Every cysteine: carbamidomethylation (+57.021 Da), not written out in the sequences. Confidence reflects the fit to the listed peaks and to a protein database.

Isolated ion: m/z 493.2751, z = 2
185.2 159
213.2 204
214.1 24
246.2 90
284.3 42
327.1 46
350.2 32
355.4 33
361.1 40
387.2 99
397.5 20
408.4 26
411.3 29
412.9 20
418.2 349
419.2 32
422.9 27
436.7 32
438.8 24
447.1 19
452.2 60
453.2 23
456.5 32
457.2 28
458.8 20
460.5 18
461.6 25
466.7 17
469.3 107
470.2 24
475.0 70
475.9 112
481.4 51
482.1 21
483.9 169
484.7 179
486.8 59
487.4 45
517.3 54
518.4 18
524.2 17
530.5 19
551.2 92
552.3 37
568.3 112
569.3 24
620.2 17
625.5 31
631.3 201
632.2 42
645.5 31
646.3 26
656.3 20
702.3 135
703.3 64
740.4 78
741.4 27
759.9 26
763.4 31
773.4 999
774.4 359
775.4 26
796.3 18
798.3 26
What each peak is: 246.2 -> y2, 361.1 -> y3, 418.2 -> y4, 517.3 -> y5, 631.3 -> y6, 702.3 -> y7, 773.4 -> y8, 387.2 -> y8(2+), 436.7 -> y9(2+), 213.2 -> b2, 284.3 -> b3, 355.4 -> b4, 469.3 -> b5, 568.3 -> b6, 625.5 -> b7, 740.4 -> b8, 452.2 -> b5-NH3, 551.2 -> b6-NH3, 185.2 -> a2, 419.2 -> y4 isotope, 453.2 -> b5-NH3 isotope, 470.2 -> b5 isotope, 518.4 -> y5 isotope, 552.3 -> b6-NH3 isotope, 569.3 -> b6 isotope, 632.2 -> y6 isotope, 703.3 -> y7 isotope, 741.4 -> b8 isotope, 774.4 -> y8 isotope
Proposed peptide: LVAANVGDAR
Confidence: 0.99
Modifications: none
Calculated mass: 984.5352 Da
Explained intensity: 72%
Bond coverage: 8 of 9
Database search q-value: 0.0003
Source protein: protein-serine/threonine phosphatase (KP509_12G034500, A0A8T2TR18)
Organism: Ceratopteris richardii
Measured neutral mass: 984.536 Da
Order not shown by the fragments: A9-R10

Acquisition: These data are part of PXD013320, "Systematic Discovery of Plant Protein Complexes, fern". Species: Ceratopteris richardii. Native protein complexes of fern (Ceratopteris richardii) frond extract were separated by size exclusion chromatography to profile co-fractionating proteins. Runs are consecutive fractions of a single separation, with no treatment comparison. Conditions of this sample: run type: fraction series; material: frond extract; extract: native extract, size exclusion chromatography. The digestion used trypsin. Which instrument? Orbitrap Fusion. Fragment masses are of low resolution, good to about 0.5 m/z.